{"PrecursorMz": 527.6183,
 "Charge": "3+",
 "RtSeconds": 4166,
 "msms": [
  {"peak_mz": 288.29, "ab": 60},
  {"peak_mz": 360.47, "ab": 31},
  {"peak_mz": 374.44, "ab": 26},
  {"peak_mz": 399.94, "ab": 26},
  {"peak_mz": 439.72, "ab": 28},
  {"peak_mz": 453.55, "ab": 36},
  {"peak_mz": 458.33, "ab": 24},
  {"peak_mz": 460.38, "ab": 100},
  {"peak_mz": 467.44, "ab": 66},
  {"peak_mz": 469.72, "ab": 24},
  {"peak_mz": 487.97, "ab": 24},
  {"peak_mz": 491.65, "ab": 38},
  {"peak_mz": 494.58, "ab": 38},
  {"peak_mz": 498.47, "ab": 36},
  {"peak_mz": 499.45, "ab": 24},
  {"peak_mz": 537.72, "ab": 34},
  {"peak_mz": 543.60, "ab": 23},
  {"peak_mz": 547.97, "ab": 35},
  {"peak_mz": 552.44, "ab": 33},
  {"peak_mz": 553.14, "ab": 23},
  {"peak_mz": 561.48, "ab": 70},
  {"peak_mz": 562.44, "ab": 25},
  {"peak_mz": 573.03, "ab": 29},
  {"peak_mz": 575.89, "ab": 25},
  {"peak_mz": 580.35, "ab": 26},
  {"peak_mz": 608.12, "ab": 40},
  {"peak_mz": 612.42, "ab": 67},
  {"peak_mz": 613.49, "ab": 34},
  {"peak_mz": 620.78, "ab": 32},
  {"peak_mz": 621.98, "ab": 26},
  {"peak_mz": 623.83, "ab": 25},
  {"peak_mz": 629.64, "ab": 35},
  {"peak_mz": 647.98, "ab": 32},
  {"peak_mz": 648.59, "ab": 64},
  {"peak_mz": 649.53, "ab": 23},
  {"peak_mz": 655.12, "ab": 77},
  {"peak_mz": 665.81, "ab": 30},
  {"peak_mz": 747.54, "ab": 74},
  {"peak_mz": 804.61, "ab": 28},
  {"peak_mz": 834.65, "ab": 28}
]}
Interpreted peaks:
  288.29 y2
  374.44 b7 2+
  458.33 b9-H2O 2+ or y9-H2O 2+
  460.38 y4
  467.44 y9 2+ or b9 2+
  561.48 y5 or b11 2+
  648.59 y6 or b6
  747.54 b7
  804.61 b8
  834.65 y8
Peptide call: NLHVLAVGESTGDLR - 0.99
PTMs: none
Elemental formula: C67H113N21O23
Monoisotopic mass: 1579.8318 Da
Error: +0.8 ppm
Backbone bonds with an ion: 4 of 14
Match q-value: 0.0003

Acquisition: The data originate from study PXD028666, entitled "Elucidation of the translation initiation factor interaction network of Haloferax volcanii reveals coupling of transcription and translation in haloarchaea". Species sampled: Haloferax volcanii. The sample: material: cytoplasmic extract, nickel affinity eluate; extract: His6-tag co-affinity isolation, tryptic digest. For digestion, trypsin was used. Fragment spectra were generated by CID and measured on LTQ Orbitrap Velos. Fragments were measured at unit resolution, so match them within 0.5 m/z.